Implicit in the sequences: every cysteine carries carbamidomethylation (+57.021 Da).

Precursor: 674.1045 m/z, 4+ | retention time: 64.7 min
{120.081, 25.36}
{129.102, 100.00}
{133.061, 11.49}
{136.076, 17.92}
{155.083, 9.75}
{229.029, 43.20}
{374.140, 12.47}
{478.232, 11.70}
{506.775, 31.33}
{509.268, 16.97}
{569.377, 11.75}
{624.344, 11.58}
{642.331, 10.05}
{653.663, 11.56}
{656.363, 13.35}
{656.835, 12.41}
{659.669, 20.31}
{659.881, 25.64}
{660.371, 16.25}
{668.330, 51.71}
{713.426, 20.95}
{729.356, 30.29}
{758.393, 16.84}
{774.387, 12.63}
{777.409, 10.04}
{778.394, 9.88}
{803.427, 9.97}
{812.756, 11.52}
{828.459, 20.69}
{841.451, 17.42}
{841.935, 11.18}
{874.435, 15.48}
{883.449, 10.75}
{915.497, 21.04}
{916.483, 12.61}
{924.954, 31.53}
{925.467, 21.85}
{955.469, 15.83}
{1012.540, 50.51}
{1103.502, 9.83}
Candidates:
1) KLGDQHADKAFTIQGAPSDSGPLRIA | 0.90
Mods: none
Chemical formula: C117H189N35O38
Calculated mass: 2692.3933 Da
Precursor error: -1.6 ppm
Explained intensity: 25%
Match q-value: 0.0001
Protein: Amphiphysin (AMPH, P49418)
Residues: 233-258
Measured neutral mass: 2692.389 Da
Order not shown by the fragments: K1-T12, I13-Q14, G15-A16, S20-G21, P22-A26
Ions assigned: y10 (1012.540); y10(2+) (506.775); immonium F (120.081); y9 (915.497); y7 (713.426); y8 (828.459); b12(2+) (656.835); y5 (569.377); b14(2+) (777.409)

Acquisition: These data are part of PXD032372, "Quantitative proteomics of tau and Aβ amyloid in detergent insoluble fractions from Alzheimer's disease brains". The sample is from Homo sapiens. Recorded for this sample: material: frontal cortex; clinical group: Alzheimer's disease. Digested with Lys-N. Note that the data were acquired on Orbitrap Eclipse with HCD fragmentation.